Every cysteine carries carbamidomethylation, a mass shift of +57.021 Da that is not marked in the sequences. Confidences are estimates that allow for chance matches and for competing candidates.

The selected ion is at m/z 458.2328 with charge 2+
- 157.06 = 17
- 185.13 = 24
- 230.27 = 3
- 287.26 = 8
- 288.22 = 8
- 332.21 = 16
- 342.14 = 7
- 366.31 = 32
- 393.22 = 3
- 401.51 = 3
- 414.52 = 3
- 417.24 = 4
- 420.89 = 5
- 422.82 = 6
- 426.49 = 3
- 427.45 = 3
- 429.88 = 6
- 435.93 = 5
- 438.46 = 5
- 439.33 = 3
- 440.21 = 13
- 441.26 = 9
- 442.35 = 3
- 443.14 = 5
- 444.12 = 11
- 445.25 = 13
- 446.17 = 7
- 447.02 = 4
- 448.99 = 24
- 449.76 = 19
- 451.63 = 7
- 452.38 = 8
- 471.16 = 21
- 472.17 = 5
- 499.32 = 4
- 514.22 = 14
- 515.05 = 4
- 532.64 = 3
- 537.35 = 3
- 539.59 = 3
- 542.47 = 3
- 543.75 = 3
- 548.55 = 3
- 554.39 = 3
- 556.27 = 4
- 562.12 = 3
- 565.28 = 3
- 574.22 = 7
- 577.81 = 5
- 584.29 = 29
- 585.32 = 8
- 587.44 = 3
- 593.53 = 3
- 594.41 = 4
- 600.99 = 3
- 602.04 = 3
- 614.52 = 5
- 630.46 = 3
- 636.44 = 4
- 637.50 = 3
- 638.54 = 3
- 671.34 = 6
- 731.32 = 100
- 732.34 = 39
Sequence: ALFLEHEG
Reliability: confident, 99%
Elemental formula: C42H62N10O13
Theoretical neutral mass: 914.4498 Da
Intensity explained: 57%
Bond coverage: 4 of 7
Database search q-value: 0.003
Neutral mass: 914.451 Da
Order not fixed by the main ion series: A1-L2, H6-G8
Marked peaks: 342.14 = y3 | 471.16 = y4 | 584.29 = y5 | 731.32 = y6 | 366.31 = y6 2+ | 185.13 = b2 | 332.21 = b3 | 445.25 = b4 | 556.27 = b5-H2O | 157.06 = a2 | 448.99 = parent-H2O 2+ | 472.17 = y4 M+1 | 585.32 = y5 M+1 | 732.34 = y6 M+1

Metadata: The sample: run type: standard; material: synthetic tryptic peptide pool. Spectra from Orbitrap Fusion ETD, fragmentation method CID. The fragment scans are low resolution (about ±0.5 m/z). Origin: chemical peptide synthesis.